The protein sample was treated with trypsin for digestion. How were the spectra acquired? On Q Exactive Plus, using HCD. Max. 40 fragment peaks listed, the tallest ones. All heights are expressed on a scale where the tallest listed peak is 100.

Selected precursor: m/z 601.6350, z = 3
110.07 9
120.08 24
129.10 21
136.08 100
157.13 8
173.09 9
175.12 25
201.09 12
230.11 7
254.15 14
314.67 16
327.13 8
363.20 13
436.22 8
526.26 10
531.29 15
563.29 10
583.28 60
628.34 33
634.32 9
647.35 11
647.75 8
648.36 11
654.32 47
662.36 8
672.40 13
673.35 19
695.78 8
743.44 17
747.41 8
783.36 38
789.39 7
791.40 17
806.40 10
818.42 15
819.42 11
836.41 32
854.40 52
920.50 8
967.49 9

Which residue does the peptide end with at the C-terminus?
Arginine, written R.

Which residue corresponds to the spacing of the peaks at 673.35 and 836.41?
The step is 163.06; tyrosine (Y) has residue mass 163.06 and matches it.

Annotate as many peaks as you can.
Imm-Y (136.08), int. AE-28 (173.09), y1 (175.12), int. AE (201.09), int. TQ (230.11), y3 (363.20), y4 (526.26), y5 (583.28), y6 (654.32), b6 (673.35), y7 (783.36), b7 (836.41), y8 (854.40), y9 (967.49)

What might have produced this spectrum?
TTQITQYLAEAGYTSR [0.99]

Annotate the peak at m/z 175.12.
Peak m/z 175.12 -> y1: the last residue (R), charge 1+.

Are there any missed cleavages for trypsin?
Zero.

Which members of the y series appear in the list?
y1, y3, y4, y5, y6, y7, y8 and y9.

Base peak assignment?
m/z 136.08 is labelled Imm-Y, which refers to the immonium ion of tyrosine.